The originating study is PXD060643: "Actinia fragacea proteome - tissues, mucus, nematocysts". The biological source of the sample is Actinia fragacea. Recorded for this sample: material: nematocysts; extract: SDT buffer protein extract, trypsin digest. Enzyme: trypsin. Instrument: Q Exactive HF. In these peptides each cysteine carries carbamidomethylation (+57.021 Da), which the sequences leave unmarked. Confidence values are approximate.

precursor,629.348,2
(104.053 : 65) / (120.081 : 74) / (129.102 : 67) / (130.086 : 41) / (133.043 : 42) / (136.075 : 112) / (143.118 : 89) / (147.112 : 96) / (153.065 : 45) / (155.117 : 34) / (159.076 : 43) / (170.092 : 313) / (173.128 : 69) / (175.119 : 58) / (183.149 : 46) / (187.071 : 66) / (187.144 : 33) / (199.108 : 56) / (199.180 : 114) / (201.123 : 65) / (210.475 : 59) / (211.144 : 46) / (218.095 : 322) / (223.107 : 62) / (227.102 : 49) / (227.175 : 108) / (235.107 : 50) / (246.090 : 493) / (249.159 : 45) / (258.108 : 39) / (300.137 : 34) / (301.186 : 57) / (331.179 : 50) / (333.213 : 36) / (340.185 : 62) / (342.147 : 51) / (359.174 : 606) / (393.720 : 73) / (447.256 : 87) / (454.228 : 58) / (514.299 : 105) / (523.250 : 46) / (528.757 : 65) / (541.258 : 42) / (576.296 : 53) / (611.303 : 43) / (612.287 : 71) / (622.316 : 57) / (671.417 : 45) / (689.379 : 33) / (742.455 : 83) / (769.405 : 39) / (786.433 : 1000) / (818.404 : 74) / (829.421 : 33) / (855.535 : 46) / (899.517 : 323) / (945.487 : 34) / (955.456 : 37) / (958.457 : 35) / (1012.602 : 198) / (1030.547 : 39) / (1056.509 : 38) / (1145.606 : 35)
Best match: NMLLPLENSVK, probability 99%
Intensity explained: 63%
Measured neutral mass: 1256.681 Da
Order not fixed by the main ion series: N1-M2, S9-V10
Annotation: 147.112 y1, 333.213 y3, 447.256 y4, 576.296 y5, 689.379 y6, 786.433 y7, 393.720 y7^2, 899.517 y8, 1012.602 y9, 246.090 b2, 359.174 b3, 129.102 y1-H2O, 130.086 y1-NH3, 769.405 y7-NH3, 342.147 b3-NH3, 218.095 a2, 331.179 a3, 183.149 internal-LP-CO, 199.180 internal-LL-CO, 211.144 internal-LP, 227.175 internal-LL, 340.185 internal-PLE, 454.228 internal-PLEN, 541.258 internal-PLENS, 104.053 immonium M